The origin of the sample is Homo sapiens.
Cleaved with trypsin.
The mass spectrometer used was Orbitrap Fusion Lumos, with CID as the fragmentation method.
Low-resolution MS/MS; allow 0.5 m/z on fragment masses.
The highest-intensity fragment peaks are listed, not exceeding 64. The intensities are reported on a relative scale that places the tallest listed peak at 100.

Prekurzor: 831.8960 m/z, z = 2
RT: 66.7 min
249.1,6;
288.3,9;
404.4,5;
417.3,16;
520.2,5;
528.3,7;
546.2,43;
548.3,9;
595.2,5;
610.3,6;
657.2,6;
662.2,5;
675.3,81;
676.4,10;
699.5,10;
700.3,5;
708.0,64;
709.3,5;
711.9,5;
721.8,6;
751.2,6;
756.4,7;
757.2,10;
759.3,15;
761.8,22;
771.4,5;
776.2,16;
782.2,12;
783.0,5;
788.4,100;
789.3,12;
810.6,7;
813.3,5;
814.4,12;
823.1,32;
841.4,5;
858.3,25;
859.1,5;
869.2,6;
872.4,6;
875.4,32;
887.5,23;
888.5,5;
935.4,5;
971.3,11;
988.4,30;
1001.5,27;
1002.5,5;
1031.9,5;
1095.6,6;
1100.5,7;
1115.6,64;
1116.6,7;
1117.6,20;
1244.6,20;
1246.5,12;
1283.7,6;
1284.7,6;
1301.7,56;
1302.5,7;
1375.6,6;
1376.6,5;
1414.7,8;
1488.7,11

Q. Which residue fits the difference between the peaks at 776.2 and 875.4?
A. The distance between the peaks is 99.2, which fits the residue mass of valine (V), 99.1.

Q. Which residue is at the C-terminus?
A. R, that is, arginine.

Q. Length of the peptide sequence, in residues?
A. Residues: 14.

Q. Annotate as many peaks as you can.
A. {"288.3": "y2", "417.3": "y3", "546.2": "y4", "675.3": "y5", "788.4": "y6", "887.5": "y7", "1001.5": "y8", "1115.6": "y9", "1244.6": "y10", "1301.7": "y11", "1414.7": "y12", "708.0": "y12²⁺", "782.2": "y13²⁺", "249.1": "b2", "548.3": "b5", "662.2": "b6", "776.2": "b7", "875.4": "b8", "988.4": "b9", "1117.6": "b10", "1246.5": "b11", "1375.6": "b12", "1488.7": "b13", "528.3": "y4-H2O", "657.2": "y5-H2O", "771.4": "y6-NH3", "1283.7": "y11-H2O", "1284.7": "y11-NH3", "759.3": "b7-NH3", "858.3": "b8-NH3", "1100.5": "b10-NH3", "520.2": "a5", "823.1": "parent-H2O²⁺", "676.4": "y5 M+1", "789.3": "y6 M+1", "888.5": "y7 M+1", "1002.5": "y8 M+1", "1116.6": "y9 M+1", "1302.5": "y11 M+1", "1376.6": "b12 M+1"}

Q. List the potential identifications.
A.
* VC[Methylthio]IGENNVIEEEIR 0.99